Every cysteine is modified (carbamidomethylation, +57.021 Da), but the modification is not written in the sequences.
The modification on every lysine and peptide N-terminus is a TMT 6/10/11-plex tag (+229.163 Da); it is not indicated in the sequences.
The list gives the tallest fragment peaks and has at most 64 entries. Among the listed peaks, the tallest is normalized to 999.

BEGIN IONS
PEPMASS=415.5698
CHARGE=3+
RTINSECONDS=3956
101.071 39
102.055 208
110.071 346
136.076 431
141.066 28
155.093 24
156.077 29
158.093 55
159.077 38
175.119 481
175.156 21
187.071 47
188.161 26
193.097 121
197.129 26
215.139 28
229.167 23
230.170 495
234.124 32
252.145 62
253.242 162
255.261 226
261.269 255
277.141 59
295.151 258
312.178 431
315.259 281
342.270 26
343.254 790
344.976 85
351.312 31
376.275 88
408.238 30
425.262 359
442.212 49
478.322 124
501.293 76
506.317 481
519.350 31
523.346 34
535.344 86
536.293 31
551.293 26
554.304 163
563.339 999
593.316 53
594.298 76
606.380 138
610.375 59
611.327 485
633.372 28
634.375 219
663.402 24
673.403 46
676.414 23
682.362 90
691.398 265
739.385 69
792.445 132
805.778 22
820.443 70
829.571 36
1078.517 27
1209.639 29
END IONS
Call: LYGAGEIHR
Estimated confidence: 0.99
Mods: only the fixed ones
Calculated monoisotopic mass: 1243.6876 Da
Cleavages seen: 8 of 8
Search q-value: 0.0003
Measured neutral mass: 1243.688 Da
Order not shown by the fragments: none
Identified fragments: y1 = 175.119, y2 = 312.178, y3 = 425.262, y4 = 554.304, y5 = 611.327, y6 = 682.362, y7 = 739.385, b1 = 343.254, b2 = 506.317, b3 = 563.339, b4 = 634.375, b5 = 691.398, b6 = 820.443, y1-NH3 = 158.093, y2-NH3 = 295.151, y3-NH3 = 408.238, y4-H2O = 536.293, y5-H2O = 593.316, y5-NH3 = 594.298, a1 = 315.259, a2 = 478.322, a3 = 535.344, a4 = 606.380, a5 = 663.402, a6 = 792.445, internal GE-CO = 159.077, internal GE = 187.071, immonium E = 102.055, immonium H = 110.071, immonium Y = 136.076, whole tag = 230.170

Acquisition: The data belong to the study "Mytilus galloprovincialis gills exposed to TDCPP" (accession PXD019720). The specimen is from Mytilus galloprovincialis. The digestion used trypsin. Spectrometer: LTQ Orbitrap Elite.